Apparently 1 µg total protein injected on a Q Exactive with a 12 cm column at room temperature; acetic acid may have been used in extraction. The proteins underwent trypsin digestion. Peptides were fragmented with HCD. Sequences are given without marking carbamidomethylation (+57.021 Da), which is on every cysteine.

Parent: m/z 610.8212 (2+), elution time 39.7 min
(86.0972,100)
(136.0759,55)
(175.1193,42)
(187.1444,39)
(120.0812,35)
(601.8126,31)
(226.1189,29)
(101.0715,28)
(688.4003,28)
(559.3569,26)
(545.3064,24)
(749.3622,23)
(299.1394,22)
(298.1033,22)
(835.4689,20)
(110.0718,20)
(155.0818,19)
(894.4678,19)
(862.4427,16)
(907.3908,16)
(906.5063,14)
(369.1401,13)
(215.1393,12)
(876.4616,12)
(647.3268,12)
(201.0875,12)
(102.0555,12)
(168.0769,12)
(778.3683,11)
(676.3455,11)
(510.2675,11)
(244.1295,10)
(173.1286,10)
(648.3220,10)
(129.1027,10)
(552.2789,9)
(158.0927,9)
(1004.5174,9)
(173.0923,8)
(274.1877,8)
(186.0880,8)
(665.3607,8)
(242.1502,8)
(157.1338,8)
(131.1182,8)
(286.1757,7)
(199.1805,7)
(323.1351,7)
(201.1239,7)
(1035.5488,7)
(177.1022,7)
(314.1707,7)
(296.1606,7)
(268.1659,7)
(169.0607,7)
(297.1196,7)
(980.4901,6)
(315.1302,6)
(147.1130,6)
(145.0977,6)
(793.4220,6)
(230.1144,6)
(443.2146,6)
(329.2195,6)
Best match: QGEAFEGTLIR 99%
PTMs: none; Explained intensity: 50%; Neutral mass: 1219.628 Da; Order not shown by the fragments: Q1-G2, G7-I10
Peaks accounted for:
(86.0972,100) immonium L/I
(136.0759,55) ?
(175.1193,42) y1
(187.1444,39) TL-CO internal
(120.0812,35) immonium F
(601.8126,31) prec-H2O++
(226.1189,29) ?
(101.0715,28) a1
(688.4003,28) y6
(559.3569,26) y5
(545.3064,24) ?
(749.3622,23) ?
(299.1394,22) ?
(298.1033,22) b3-NH3
(835.4689,20) y7
(110.0718,20) ?
(155.0818,19) ?
(894.4678,19) ?
(862.4427,16) ?
(907.3908,16) ?
(906.5063,14) y8
(369.1401,13) b4-NH3
(215.1393,12) TL internal
(876.4616,12) ?
(647.3268,12) ?
(201.0875,12) EA internal
(102.0555,12) immonium E
(168.0769,12) b2-H2O
(778.3683,11) ?
(676.3455,11) ?
(510.2675,11) ?
(244.1295,10) ?
(173.1286,10) ?
(648.3220,10) ?
(129.1027,10) ?
(552.2789,9) ?
(158.0927,9) a2
(1004.5174,9) ?
(173.0923,8) EA-CO internal
(274.1877,8) ?
(186.0880,8) b2
(665.3607,8) ?
(242.1502,8) ?
(157.1338,8) ?
(131.1182,8) ?
(286.1757,7) ?
(199.1805,7) ?
(323.1351,7) ?
(201.1239,7) ?
(1035.5488,7) y9
(177.1022,7) ?
(314.1707,7) ?
(296.1606,7) ?
(268.1659,7) ?
(169.0607,7) b2-NH3
(297.1196,7) b3-H2O
(980.4901,6) ?
(315.1302,6) b3
(147.1130,6) ?
(145.0977,6) ?
(793.4220,6) ?
(230.1144,6) ?
(443.2146,6) ?
(329.2195,6) ?
Probable second peptide in the scan: YYTQITFER/2 at m/z 610.80, with y4 552.2789, y5 665.3607, y6 793.4220, y7 894.4678